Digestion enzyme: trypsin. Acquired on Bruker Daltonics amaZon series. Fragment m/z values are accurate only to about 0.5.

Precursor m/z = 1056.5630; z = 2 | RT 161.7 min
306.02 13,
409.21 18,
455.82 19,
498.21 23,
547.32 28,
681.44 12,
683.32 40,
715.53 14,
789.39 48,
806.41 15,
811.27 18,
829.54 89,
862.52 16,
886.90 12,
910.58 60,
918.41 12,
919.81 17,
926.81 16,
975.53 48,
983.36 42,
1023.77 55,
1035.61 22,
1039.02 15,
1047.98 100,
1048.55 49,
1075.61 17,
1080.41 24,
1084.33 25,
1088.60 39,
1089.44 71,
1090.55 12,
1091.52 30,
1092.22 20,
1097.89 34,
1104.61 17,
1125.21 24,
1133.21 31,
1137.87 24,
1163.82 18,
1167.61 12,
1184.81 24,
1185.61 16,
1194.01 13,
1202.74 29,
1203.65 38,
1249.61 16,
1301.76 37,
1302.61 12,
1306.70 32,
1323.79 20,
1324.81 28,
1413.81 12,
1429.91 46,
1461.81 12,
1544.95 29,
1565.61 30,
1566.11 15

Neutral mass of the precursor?
2111.111 Da, which is the difference m/z − 1.00728 multiplied by 2.

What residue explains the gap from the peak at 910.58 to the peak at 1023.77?
The residue matching the gap of 113.19 is leucine or isoleucine (L/I), residue mass 113.08.

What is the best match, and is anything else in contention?
ILLDIDKVLNADEISALEK 0.99

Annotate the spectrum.
y5 (547.32), y7 (789.39), y9 (975.53), y10 (1089.44), y11 (1202.74), y12 (1301.76), y13 (1429.91), y13(2+) (715.53), y14 (1544.95), y15(2+) (829.54), y16(2+) (886.90), b6 (683.32), b8 (910.58), b9 (1023.77), b10 (1137.87), b12 (1323.79), b14 (1566.11), b16(2+) (862.52), parent-H2O(2+) (1047.98), parent-NH3(2+) (1048.55), y10+i (1090.55), y12+i (1302.61)

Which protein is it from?
Chemotaxis protein CheW (cheW4, K0ND57), residues 150 to 168.

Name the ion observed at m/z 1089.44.
m/z 1089.44 = y10; the last 10 residues (NADEISALEK), charge 1+.